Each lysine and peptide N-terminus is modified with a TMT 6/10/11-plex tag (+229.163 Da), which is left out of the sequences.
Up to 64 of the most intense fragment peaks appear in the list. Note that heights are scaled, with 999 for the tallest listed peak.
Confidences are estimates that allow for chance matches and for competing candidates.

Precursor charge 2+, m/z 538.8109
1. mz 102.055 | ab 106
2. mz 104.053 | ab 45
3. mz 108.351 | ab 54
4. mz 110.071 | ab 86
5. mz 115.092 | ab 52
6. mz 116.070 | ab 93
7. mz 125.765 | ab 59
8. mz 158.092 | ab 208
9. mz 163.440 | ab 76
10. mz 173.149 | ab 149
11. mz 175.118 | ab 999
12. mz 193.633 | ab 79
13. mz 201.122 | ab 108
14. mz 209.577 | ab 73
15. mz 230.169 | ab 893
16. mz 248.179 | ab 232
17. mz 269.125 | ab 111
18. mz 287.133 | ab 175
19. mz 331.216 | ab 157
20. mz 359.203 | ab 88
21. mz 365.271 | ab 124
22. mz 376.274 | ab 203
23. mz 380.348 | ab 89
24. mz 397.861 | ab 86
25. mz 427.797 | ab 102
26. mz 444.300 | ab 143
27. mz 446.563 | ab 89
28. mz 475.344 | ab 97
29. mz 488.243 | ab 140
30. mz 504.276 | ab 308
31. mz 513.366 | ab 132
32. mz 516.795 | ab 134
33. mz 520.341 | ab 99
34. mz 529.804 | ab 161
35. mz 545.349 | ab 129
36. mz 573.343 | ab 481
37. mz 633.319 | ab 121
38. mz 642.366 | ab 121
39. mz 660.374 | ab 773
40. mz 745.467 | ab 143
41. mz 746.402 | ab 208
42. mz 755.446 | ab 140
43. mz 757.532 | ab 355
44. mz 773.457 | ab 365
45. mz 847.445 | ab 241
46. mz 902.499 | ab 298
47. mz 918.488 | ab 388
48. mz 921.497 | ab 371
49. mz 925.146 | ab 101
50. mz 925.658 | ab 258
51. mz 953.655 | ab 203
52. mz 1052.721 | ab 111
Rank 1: TLESLER - high; or TLESIER - very low
I/L variants: identical fragment masses.
Precursor mass error: -0.4 ppm
Share of listed intensity explained: 57%
Bond coverage: 6 of 6
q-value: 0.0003
Residues whose order the peaks leave open: none
Assigned peaks, assuming the first: y1 +R at 175.12, y4 +SLE at 504.28, y5 +E at 633.32, y6 +L at 746.40, b1 +T at 331.22, b2 +L at 444.30, b3 +E at 573.34, b4 +S at 660.37, b5 +L at 773.46, b6 +E at 902.50, y1-NH3 at 158.09, y2-NH3 at 287.13, b4-H2O at 642.37, b5-H2O at 755.45, a3 at 545.35, a5 at 745.47, precursor-H2O++ at 529.80, SL internal at 201.12, Imm-E at 102.06, cleaved tag at 230.17

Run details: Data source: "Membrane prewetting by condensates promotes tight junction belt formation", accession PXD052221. Sample from Canis lupus familiaris. Digestion enzyme: trypsin. Tandem mass spectra were obtained on Orbitrap Fusion Lumos.